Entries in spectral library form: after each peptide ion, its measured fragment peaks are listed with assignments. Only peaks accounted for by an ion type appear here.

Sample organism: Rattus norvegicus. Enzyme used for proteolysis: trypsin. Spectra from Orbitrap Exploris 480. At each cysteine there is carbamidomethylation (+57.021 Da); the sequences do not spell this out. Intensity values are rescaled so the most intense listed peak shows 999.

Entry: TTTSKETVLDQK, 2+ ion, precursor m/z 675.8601
- {129.102, 999} = y1-H2O
- {258.145, 574} = y2-NH3
- {147.113, 402} = y1
- {275.171, 347} = y2
- {175.107, 326} = a2
- {832.440, 266} = y7
- {203.102, 230} = b2
- {1148.619, 200} = y10
- {390.198, 193} = y3
- {960.536, 183} = y8
- {1047.562, 164} = y9
- {286.140, 158} = b3-H2O
- {503.283, 150} = y4
- {703.400, 150} = y6
- {1076.547, 145} = b10
- {574.813, 141} = y10^2+
- {648.314, 107} = b6
- {848.433, 106} = b8
- {667.343, 70} = parent-NH3^2+
- {565.802, 67} = y10-H2O^2+
- {666.850, 64} = parent-H2O^2+
- {749.366, 60} = b7
- {602.349, 55} = y5
Confidence: confident, 99%

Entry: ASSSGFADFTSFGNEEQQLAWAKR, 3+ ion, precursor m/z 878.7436
- {120.081, 999} = imm(F)
- {175.119, 546} = y1
- {631.366, 338} = y5
- {1429.720, 320} = y12
- {2097.998, 295} = y18
- {374.252, 287} = y3
- {159.076, 269} = b2
- {2026.954, 259} = y17
- {560.333, 253} = y4
- {1764.866, 234} = y15
- {131.082, 203} = a2
- {303.213, 189} = y2
- {744.446, 188} = y6
- {1663.812, 187} = y14
- {1576.793, 186} = y13
- {1000.571, 186} = y8
- {228.098, 183} = b3-H2O
- {159.092, 172} = imm(W)
- {1258.658, 151} = y10
- {1129.626, 137} = y9
- {1911.947, 132} = y16
- {334.141, 111} = internal FAD
Confidence: confident, 99%

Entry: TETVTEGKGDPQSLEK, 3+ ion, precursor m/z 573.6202
- {203.103, 999} = a2
- {129.102, 683} = y1-H2O
- {701.383, 681} = y6
- {231.098, 649} = b2
- {1288.638, 551} = y12
- {173.128, 440} = internal TV-CO
- {1058.547, 316} = y10
- {147.113, 300} = y1
- {873.431, 285} = y8
- {1488.755, 280} = y14
- {201.123, 227} = internal TV
- {186.124, 141} = internal GK
- {258.145, 123} = y2-H2O
- {314.135, 117} = b3-H2O
- {694.358, 110} = y13^2+
- {332.145, 106} = b3
- {276.155, 105} = y2
- {476.271, 104} = y4
- {594.298, 70} = y11^2+
- {226.118, 68} = internal PQ
- {585.294, 67} = y11-H2O^2+
- {288.119, 62} = internal TEG
- {159.077, 62} = internal EG-CO
- {413.203, 59} = b4-H2O
- {1187.588, 58} = y11
- {358.172, 55} = internal GKGD
- {302.172, 54} = internal TVT
- {1001.531, 52} = y9
- {555.274, 52} = internal PQSLE
- {187.071, 48} = internal EG
- {389.240, 41} = y3
Confidence: confident, 99%

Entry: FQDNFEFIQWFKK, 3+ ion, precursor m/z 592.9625
- {120.081, 999} = imm(F)
- {129.102, 199} = y1-H2O
- {736.409, 86} = y5
- {147.113, 77} = y1
- {608.356, 74} = y4
- {230.077, 71} = internal DN
- {996.569, 70} = y7
- {849.498, 57} = y6
- {276.134, 52} = b2
- {422.275, 50} = y3
- {275.208, 49} = y2
- {242.150, 40} = internal IQ
- {277.118, 40} = internal FE
- {462.248, 36} = internal WFK
- {159.092, 34} = imm(W)
- {276.171, 34} = internal FK
- {249.123, 32} = internal FE-CO
- {1125.609, 28} = y8
- {505.205, 26} = b4
- {234.123, 23} = internal NF-CO
- {244.093, 21} = internal QD
- {424.185, 18} = internal FEF
- {377.145, 18} = internal DNF
- {391.160, 18} = b3
- {425.254, 18} = y6^2+
- {389.220, 17} = internal FIQ
- {764.293, 16} = b6-NH3
- {262.120, 16} = internal NF
Confidence: confident, 99%